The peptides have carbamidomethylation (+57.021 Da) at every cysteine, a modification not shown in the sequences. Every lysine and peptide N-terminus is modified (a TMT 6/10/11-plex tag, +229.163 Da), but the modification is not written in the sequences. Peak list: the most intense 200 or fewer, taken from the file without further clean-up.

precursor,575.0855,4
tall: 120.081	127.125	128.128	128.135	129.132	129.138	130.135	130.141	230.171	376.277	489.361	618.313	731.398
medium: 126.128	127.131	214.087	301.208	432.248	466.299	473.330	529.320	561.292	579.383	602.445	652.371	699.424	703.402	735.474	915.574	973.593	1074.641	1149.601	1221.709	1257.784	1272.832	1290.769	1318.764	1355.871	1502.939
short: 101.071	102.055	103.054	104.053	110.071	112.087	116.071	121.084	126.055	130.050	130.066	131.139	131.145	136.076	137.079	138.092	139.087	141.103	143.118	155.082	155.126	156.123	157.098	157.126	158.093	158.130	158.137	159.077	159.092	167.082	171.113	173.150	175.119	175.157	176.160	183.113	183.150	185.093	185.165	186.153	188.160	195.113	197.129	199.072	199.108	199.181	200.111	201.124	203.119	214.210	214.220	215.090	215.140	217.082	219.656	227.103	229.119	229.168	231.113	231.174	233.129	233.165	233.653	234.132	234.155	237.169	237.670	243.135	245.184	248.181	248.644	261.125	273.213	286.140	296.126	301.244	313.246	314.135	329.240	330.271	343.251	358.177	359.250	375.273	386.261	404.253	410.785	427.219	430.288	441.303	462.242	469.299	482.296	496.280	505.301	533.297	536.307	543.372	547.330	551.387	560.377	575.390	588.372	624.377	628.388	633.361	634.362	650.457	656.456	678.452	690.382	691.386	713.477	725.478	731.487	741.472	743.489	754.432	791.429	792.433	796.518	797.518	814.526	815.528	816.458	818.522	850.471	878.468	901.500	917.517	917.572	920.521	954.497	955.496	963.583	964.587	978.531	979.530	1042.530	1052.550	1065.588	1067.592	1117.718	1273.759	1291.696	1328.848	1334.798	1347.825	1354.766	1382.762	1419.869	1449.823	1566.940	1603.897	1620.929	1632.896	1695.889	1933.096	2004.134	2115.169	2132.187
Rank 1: AMEGIFM(+15.99)KPSELLK, 99%
Formula: C96[13C]12H180N19[15N]3O27S2; Monoisotopic mass: 2296.3143 Da; Precursor error: -0.6 ppm; Explained intensity: 65%; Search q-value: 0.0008; Protein: Stromal cell-derived factor 2 (SDF2, Q99470); Residues: 190-203
Ion assignments: y1 at 376.28; y2 at 489.36; y2^2 at 245.18; y3 at 602.45; y4 at 731.49; y5 at 818.52; y6 at 915.57; y7 at 1272.83; y8 at 1419.87; y9 at 1566.94; b1 at 301.21; b2 at 432.25; b3 at 561.29; b4 at 618.31; b5 at 731.40; b6 at 878.47; b8 at 1382.76; b11 at 1695.89; y1-NH3 at 359.25; y4-H2O at 713.48; y8-CH4SO at 1355.87; y9-CH4SO at 1502.94; b8-CH4SO at 1318.76; a1 at 273.21; a2 at 404.25; a3 at 533.30; a5 at 703.40; a6 at 850.47; a8 at 1354.77; internal GI-CO at 143.12; internal PS-CO at 157.10; internal PS-H2O at 167.08; internal GI at 171.11; internal PS at 185.09; internal SE-H2O at 199.07; internal EL-CO at 215.14; internal SE at 217.08; internal EL at 243.14; internal PSE-H2O at 296.13; internal PSE at 314.14; internal PSEL at 427.22; internal M(+15.99)K at 505.30; internal FM(+15.99)K at 652.37; imm E at 102.06; imm M at 104.05; imm F at 120.08; intact tag at 230.17; reporter ion at 126.13; reporter ion at 127.13; reporter ion at 127.13; reporter ion at 128.13; reporter ion at 128.14; reporter ion at 129.13; reporter ion at 129.14; reporter ion at 130.14; reporter ion at 130.14; reporter ion at 131.14; reporter ion at 131.15; imm F+i at 121.08; intact tag+i at 231.17

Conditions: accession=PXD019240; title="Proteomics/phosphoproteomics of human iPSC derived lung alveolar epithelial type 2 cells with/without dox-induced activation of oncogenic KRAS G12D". The sample under study is from Homo sapiens. Experimental condition: strain: iPSC line with NKX2-1 GFP and SFTPC tdTomato reporters; material: iPSC-derived alveolar epithelial type 2 cells; genotype: doxycycline-inducible KRAS G12D in AAVS1; extract: whole proteome; tmt mix: doxycycline vs vehicle. The proteins underwent trypsin digestion. The instrument in this experiment was Q Exactive HF-X. Multiply charged fragments may be listed at their singly charged m/z, since the data were charge-deconvoluted.